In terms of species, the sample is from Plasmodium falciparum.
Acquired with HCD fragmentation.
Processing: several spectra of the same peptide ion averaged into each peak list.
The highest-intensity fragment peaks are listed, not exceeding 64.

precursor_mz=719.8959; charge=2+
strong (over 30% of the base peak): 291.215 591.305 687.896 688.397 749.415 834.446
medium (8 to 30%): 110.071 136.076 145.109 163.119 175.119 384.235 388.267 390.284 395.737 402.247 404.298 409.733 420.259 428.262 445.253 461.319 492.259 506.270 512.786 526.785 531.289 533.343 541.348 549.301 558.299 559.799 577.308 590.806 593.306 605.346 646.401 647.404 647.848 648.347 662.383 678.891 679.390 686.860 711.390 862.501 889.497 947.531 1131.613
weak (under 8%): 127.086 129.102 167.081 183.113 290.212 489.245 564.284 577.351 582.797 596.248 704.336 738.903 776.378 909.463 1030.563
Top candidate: (itraq4)-VTM(ox)ILQSPSFR
Estimated probability: 0.99
PTMs: an iTRAQ 4-plex tag on the N-terminus and oxidation on M3
Molecular formula: C61[13C]3H107N16[15N]O18S
Bond coverage: 6 of 10
Order not fixed by the main ion series: V1-M3, L5-Q6, S9-F10
Explained peaks: p-CH4SO^2+ 13C (688.397) | p-CH4SO^2+ (687.896) | y7 (834.446) | y5 (593.306) | whole tag (145.109) | y4 (506.270) | b3-CH4SO (428.262) | y8 (947.531) | b3 (492.259) | b4 (605.346) | p-NH3^2+ (711.390) | y1 (175.119) | b4-CH4SO (541.348) | y10-CH4SO (1131.613) | b8 (1030.563) | y6-NH3 (704.336) | a4 (577.351) | y4-NH3 (489.245)